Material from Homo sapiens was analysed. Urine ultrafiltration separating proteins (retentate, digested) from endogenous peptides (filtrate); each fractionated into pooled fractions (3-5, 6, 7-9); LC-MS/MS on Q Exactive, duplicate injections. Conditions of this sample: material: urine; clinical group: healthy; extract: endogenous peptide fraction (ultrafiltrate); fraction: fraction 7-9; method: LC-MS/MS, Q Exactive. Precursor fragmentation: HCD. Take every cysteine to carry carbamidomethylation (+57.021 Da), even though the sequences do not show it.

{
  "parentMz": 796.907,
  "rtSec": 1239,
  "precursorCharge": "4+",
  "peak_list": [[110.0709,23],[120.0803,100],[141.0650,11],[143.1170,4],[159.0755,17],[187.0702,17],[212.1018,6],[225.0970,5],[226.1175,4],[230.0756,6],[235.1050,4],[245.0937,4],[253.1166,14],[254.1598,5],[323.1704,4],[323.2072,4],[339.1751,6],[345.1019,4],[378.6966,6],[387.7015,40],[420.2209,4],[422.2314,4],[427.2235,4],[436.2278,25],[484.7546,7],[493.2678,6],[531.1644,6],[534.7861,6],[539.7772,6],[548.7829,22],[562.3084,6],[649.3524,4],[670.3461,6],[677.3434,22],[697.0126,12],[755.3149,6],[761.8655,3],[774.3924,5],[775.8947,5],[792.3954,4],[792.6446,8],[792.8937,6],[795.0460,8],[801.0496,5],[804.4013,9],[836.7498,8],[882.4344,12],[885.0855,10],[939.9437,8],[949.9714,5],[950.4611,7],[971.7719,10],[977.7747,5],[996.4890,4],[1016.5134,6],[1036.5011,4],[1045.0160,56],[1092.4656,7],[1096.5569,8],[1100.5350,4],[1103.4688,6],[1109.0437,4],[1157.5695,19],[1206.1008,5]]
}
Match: HSARPGAPPPQPLDLQHRAQAGANTRPCPS, 90%
Chemical formula: C134H214N48O41S
Bond coverage: 11 of 29
Protein's organism: Homo sapiens
Stretches of unproven order: A3-A7, L15-Q16, H17-S30
Peak identities:
761.8655	y14^2
882.4344	y16^2 +LQ
939.9437	y17^2 +D
996.4890	y18^2 +L
1045.0160	y19^2 +P
697.0126	y19^3
1109.0437	y20^2 +Q
1157.5695	y21^2 +P
1206.1008	y22^2 +P
804.4013	y22^3
836.7498	y23^3 +P
1016.5134	y29^3
225.0970	b2 +HS
677.3434	b7
339.1751	b7^2
774.3924	b8 +P
387.7015	b8^2
436.2278	b9^2 +P
484.7546	b10^2 +P
1096.5569	b11 +Q
548.7829	b11^2
1036.5011	y19-NH3^2
1100.5350	y20-NH3^2
378.6966	b8-H2O^2
427.2235	b9-H2O^2
539.7772	b11-H2O^2
649.3524	a7
792.3954	precursor-H2O^4
792.6446	precursor-NH3^4
141.0650	int(SA-H2O)
159.0755	int(SA)
226.1175	int(PQ)
254.1598	int(RP)
323.1704	int(PPQ)
420.2209	int(PPPQ)
110.0709	imm(H)
792.8937	precursor-NH3^4 13C